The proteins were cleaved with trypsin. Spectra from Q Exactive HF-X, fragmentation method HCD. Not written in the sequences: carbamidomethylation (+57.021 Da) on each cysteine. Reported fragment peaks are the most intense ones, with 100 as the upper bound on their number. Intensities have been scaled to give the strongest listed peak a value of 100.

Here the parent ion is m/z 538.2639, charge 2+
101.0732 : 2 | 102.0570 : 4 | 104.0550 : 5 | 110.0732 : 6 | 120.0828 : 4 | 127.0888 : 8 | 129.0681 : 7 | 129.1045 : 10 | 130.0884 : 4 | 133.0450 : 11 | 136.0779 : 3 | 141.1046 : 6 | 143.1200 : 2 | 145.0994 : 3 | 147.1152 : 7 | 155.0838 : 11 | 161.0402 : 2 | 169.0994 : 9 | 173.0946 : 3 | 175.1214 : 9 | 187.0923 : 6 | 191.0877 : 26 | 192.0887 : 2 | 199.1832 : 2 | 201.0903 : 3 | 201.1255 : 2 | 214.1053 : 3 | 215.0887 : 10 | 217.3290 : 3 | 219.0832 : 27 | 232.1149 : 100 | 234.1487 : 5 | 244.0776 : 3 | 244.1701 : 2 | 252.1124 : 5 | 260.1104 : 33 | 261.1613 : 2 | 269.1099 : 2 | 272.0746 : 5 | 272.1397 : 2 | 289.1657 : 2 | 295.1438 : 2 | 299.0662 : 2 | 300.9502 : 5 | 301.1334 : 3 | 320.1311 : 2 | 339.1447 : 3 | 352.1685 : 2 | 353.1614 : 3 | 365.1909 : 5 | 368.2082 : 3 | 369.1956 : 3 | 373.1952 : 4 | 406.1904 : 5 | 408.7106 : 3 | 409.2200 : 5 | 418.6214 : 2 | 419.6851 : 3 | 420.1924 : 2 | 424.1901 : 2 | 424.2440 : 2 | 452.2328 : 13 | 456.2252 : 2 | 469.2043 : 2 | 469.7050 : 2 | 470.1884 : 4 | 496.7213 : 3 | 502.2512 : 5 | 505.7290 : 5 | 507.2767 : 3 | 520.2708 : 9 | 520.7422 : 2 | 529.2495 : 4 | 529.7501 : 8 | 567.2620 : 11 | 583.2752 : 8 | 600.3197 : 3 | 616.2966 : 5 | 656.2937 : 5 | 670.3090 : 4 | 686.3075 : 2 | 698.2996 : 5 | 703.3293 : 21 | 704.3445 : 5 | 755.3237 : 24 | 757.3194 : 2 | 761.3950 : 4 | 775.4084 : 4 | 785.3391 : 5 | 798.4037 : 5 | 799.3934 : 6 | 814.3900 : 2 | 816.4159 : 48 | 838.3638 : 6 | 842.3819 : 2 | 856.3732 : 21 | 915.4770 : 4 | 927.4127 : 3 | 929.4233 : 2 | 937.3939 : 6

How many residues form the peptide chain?
A total of 9 residues.

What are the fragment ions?
y1 147.1152 | y2 234.1487 | y3 365.1909 | y4 502.2512 | y5 616.2966 | y6 703.3293 | y6++ 352.1685 | y7 816.4159 | y7++ 408.7106 | y8 915.4770 | b2 260.1104 | b3 373.1952 | b7 842.3819 | y1-H2O 129.1045 | y1-NH3 130.0884 | y6-NH3 686.3075 | y7-H2O 798.4037 | y7-NH3 799.3934 | a1 133.0450 | a2 232.1149 | precursor-NH3++ 529.7501 | int. MS-CO 191.0877 | int. LS 201.1255 | int. MS 219.0832 | int. NH 252.1124 | int. HM 269.1099 | int. SNH 339.1447 | int. LSNH 452.2328 | int. SNHM 470.1884 | imm. M 104.0550 | imm. H 110.0732 | int. MS-CO isotope 192.0887

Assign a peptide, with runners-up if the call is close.
CVLSNHMSK (prob. 99%)